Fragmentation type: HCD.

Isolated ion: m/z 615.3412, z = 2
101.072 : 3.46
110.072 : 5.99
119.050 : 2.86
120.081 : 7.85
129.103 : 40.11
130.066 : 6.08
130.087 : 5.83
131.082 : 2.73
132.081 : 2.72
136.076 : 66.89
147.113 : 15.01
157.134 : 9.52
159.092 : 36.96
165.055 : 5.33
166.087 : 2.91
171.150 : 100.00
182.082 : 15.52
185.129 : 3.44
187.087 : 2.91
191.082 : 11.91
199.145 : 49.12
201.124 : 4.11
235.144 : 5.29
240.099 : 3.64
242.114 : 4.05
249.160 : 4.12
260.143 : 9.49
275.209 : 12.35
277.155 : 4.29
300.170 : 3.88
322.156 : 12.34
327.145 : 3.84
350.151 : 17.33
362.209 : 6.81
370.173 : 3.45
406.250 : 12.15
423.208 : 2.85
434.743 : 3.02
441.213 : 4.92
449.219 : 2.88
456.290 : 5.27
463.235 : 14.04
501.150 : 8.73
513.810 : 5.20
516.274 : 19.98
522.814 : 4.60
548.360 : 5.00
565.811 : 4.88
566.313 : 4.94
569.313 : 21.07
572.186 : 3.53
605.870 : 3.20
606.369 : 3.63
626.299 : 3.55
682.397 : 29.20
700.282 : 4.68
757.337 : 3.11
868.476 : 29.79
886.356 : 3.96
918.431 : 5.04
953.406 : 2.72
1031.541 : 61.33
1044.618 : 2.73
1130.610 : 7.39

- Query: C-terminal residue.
  Lysine, written K.

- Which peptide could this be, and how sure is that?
  VVYWLYMKK
Probability: 99%
Not ruled out: none

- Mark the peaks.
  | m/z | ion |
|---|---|
| 129.103 | y1-H2O |
| 130.087 | y1-NH3 |
| 136.076 | Imm-Y |
| 147.113 | y1 |
| 159.092 | Imm-W |
| 171.150 | a2 |
| 199.145 | b2 |
| 249.160 | internal LY-CO |
| 260.143 | internal MK |
| 275.209 | y2 |
| 277.155 | internal LY |
| 300.170 | internal WL |
| 322.156 | internal YW-CO |
| 350.151 | internal YW |
| 362.209 | b3 |
| 406.250 | y3 |
| 423.208 | internal YMK |
| 434.743 | y6^2 |
| 449.219 | internal VYW |
| 463.235 | internal YWL |
| 516.274 | y7^2 |
| 565.811 | y8^2 |
| 566.313 | y8^2+i |
| 569.313 | y4 |
| 626.299 | internal YWLY |
| 682.397 | y5 |
| 868.476 | y6 |
| 1031.541 | y7 |
| 1130.610 | y8 |

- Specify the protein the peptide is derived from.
  CD166 antigen (ALCAM, Q13740), residues 545 to 553.

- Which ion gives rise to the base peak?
  m/z 171.150 is identified as a2, representing the first 2 residues (VV), charge 1+, minus CO.

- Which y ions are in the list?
  y1, y2, y3, y4, y5, y6, y7 and y8.